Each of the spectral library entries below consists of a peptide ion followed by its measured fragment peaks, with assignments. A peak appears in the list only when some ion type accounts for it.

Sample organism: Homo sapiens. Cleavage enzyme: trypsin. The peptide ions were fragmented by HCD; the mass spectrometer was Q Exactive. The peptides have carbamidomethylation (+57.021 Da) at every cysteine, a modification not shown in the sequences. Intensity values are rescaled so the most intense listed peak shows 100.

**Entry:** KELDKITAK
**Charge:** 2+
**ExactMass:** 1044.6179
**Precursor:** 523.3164
|m/z|norm. int. %|annotation|
|-----|-----|-----|
|129.103|100.0|y1-H2O|
|130.087|17.8|y1-NH3|
|147.113|23.4|y1|
|197.130|4.0|internal IT-H2O|
|200.140|3.0|y2-H2O|
|215.140|3.1|internal IT|
|218.150|5.7|y2|
|240.135|12.6|b2-H2O|
|241.117|4.3|b2-NH3|
|244.130|6.2|internal DK|
|258.145|5.4|b2|
|319.198|20.3|y3|
|432.283|5.1|y4|
|468.249|3.9|b4-H2O|
|470.298|3.5|internal LDKI|
|486.261|5.5|b4|
|514.802|5.9|precursor-NH3++|
|560.377|10.9|y5|
|675.404|5.3|y6|
|709.423|3.8|b6-H2O|
|788.482|20.6|y7|
|899.525|9.1|b8|
|917.535|21.8|y8|
Chance of being right: 99%